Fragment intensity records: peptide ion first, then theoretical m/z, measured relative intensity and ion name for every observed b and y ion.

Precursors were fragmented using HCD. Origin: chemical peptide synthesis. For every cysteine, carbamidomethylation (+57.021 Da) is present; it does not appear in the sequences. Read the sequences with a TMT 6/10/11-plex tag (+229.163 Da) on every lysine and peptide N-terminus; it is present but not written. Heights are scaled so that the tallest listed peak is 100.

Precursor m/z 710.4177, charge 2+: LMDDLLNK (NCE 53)
343.254	100 <b1>
376.276	32 <y1>
474.295	23 <b2>
490.319	17 <y2>
589.322	43 <b3>
603.403	5 <y3>
704.349	99 <b4>
716.487	3 <y4>
817.433	5 <b5>
930.517	2 <b6>

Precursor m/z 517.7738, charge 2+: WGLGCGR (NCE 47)
175.119	85 <y1>
232.140	24 <y2>
392.171	11 <y3>
416.250	35 <b1>
449.193	23 <y4>
473.271	100 <b2>
562.277	10 <y5>
586.355	45 <b3>
619.298	56 <y6>
643.377	39 <b4>

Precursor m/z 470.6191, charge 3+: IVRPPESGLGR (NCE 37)
175.119	60 <y1>
232.140	5 <y2>
299.716	21 <b3²⁺>
343.254	50 <b1>
345.224	6 <y3>
348.242	3 <b4²⁺>
358.190	15 <y7²⁺>
402.246	24 <y4>
406.717	31 <y8²⁺>
442.323	31 <b2>
489.278	64 <y5>
504.806	4 <b7²⁺>
533.316	38 <b8²⁺>
534.301	16 <y10²⁺>
589.858	20 <b9²⁺>
715.373	76 <y7>
812.426	100 <y8>

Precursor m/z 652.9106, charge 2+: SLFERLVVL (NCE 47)
132.102	4 <y1>
231.170	16 <y2>
317.202	61 <b1>
430.286	97 <b2>
431.753	73 <b5²⁺>
488.295	13 <b6²⁺>
537.829	4 <b7²⁺>
577.355	100 <b3>
587.363	3 <b8²⁺>
599.424	22 <y5>
706.397	53 <b4>
728.466	4 <y6>
875.535	12 <y7>
988.619	9 <y8>